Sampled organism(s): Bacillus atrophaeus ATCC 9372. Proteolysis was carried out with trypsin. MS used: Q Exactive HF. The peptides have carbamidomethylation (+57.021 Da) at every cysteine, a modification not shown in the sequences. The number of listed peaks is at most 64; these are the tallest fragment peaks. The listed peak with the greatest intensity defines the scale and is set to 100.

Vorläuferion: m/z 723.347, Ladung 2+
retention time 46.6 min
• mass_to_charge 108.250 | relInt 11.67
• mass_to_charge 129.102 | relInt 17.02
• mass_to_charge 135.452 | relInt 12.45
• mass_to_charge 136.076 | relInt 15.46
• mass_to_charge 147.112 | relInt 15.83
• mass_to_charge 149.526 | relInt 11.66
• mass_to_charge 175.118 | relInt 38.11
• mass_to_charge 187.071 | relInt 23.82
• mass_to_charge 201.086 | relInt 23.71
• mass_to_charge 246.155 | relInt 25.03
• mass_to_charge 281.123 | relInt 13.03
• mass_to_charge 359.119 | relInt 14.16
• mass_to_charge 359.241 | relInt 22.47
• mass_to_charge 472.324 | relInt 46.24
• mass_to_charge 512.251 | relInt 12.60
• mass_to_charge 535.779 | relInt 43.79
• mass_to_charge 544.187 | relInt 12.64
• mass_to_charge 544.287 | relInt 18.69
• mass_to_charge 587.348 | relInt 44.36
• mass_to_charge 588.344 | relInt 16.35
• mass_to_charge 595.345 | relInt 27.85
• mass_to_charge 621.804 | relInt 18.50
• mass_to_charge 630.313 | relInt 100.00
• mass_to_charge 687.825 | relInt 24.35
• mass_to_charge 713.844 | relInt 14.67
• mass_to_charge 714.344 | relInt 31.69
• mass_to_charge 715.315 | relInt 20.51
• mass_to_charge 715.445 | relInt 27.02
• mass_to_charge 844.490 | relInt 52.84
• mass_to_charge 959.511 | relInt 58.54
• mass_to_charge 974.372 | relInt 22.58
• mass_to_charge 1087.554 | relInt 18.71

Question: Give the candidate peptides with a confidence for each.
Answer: ADGDQDEKDLLAR
Conf.: high

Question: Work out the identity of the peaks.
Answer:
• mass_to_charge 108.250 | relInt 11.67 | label ?
• mass_to_charge 129.102 | relInt 17.02 | label ?
• mass_to_charge 135.452 | relInt 12.45 | label ?
• mass_to_charge 136.076 | relInt 15.46 | label ?
• mass_to_charge 147.112 | relInt 15.83 | label ?
• mass_to_charge 149.526 | relInt 11.66 | label ?
• mass_to_charge 175.118 | relInt 38.11 | label y1
• mass_to_charge 187.071 | relInt 23.82 | label b2
• mass_to_charge 201.086 | relInt 23.71 | label ?
• mass_to_charge 246.155 | relInt 25.03 | label y2
• mass_to_charge 281.123 | relInt 13.03 | label ?
• mass_to_charge 359.119 | relInt 14.16 | label b4
• mass_to_charge 359.241 | relInt 22.47 | label y3
• mass_to_charge 472.324 | relInt 46.24 | label y4
• mass_to_charge 512.251 | relInt 12.60 | label ?
• mass_to_charge 535.779 | relInt 43.79 | label y9-NH3^2
• mass_to_charge 544.187 | relInt 12.64 | label ?
• mass_to_charge 544.287 | relInt 18.69 | label y9^2
• mass_to_charge 587.348 | relInt 44.36 | label y5
• mass_to_charge 588.344 | relInt 16.35 | label ?
• mass_to_charge 595.345 | relInt 27.85 | label ?
• mass_to_charge 621.804 | relInt 18.50 | label y11-NH3^2
• mass_to_charge 630.313 | relInt 100.00 | label y11^2
• mass_to_charge 687.825 | relInt 24.35 | label y12^2
• mass_to_charge 713.844 | relInt 14.67 | label ?
• mass_to_charge 714.344 | relInt 31.69 | label prec-H2O^2
• mass_to_charge 715.315 | relInt 20.51 | label ?
• mass_to_charge 715.445 | relInt 27.02 | label y6
• mass_to_charge 844.490 | relInt 52.84 | label y7
• mass_to_charge 959.511 | relInt 58.54 | label y8
• mass_to_charge 974.372 | relInt 22.58 | label b9
• mass_to_charge 1087.554 | relInt 18.71 | label ?

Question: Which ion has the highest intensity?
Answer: m/z 630.313 corresponds to y11^2, i.e. the last 11 residues (GDQDEKDLLAR), charge 2+.

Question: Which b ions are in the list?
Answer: b2, b4 and b9.

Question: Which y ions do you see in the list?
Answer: y1, y2, y3, y4, y5, y6, y7, y8, y9, y11 and y12.

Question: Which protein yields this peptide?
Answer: Bifunctional cytochrome P450/NADPH--P450 reductase (BATR1942_01195, A0ABN3Z921), residues 227 to 239.